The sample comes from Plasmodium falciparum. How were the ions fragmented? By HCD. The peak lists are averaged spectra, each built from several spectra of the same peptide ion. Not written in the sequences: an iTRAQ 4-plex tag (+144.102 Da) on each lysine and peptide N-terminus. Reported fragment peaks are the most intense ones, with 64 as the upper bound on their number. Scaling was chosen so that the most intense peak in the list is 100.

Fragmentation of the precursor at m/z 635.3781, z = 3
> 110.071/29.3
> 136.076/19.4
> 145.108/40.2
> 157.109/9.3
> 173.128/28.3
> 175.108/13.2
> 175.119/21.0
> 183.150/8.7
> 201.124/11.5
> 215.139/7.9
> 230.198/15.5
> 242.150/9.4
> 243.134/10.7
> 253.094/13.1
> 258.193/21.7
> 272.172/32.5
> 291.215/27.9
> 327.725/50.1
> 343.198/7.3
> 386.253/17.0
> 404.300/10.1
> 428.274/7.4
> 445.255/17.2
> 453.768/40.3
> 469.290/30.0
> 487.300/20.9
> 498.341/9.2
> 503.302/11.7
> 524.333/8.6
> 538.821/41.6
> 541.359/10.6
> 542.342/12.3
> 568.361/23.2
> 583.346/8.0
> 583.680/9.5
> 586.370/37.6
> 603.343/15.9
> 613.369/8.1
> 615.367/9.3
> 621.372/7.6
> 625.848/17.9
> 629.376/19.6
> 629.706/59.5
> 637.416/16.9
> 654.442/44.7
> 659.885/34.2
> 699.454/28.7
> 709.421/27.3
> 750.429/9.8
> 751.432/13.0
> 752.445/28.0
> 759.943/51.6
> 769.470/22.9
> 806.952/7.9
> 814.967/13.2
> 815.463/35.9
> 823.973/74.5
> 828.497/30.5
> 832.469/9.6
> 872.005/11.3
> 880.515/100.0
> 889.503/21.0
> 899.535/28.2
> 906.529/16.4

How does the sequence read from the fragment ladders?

The precursor is at m/z 635.3781, its charge is 3+, and its neutral mass is 1903.112 Da.

We read the y series from the C-terminus, starting from water plus a proton (19.018):
y1 175.119: +156.101 = R
y2 272.172: +97.053 = P
y3 428.274: +156.102 = R
y4 541.359: +113.085 = L/I
y5 654.442: +113.083 = L/I
y6 769.470: +115.028 = D
y7 906.529: +137.059 = H
Remainder from the last y ion to MH+: 997.59 = unidentified residues

b ladder, read from the N-terminal end, beginning with a proton (1.007):
b1 258.193: +257.186 = L/I with the terminal +144.10
b2 386.253: +128.060 = Q
b3 487.300: +101.047 = T
b4 586.370: +99.070 = V
b5 699.454: +113.084 = L/I
b6 828.497: +129.043 = E
b7 899.535: +71.038 = A

The complement of y 906.529 lies 99.06 from b 899.535: V

The match is the peptide LQTVLEAVHDLLRPR. Its calculated mass is 1903.113 Da. The mass differences alone cannot distinguish L from I.

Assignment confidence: high, 99%
Assigned peaks:
y1 +R 175.119
y2 +P 272.172
y3 +R 428.274
y4 +L 541.359
y5 +L 654.442
y5²⁺ 327.725
y6 +D 769.470
y7 +H 906.529
y7²⁺ 453.768
y8²⁺ +V 503.302
y9²⁺ +A 538.821
y10²⁺ +E 603.343
y11²⁺ +L 659.885
y12²⁺ +V 709.421
y13²⁺ +T 759.943
y14²⁺ +Q 823.973
b1 +L 258.193
b2 +Q 386.253
b3 +T 487.300
b4 +V 586.370
b5 +L 699.454
b6 +E 828.497
b7 +A 899.535
b10²⁺ +VHD 625.848
y1-H2O 157.109
y4-NH3 524.333
y5-NH3 637.416
y6-NH3 752.445
y7-NH3 889.503
y7-NH3²⁺ 445.255
y14-H2O²⁺ 814.967
y14-NH3²⁺ 815.463
b3-H2O 469.290
b4-H2O 568.361
a1 230.198
p-H2O³⁺ 629.376
p-NH3³⁺ 629.706
internal TV-CO 173.128
internal TV 201.124
internal LE-CO 215.139
internal LE 243.134
internal HD 253.094
imm. H 110.071
cleaved tag 145.108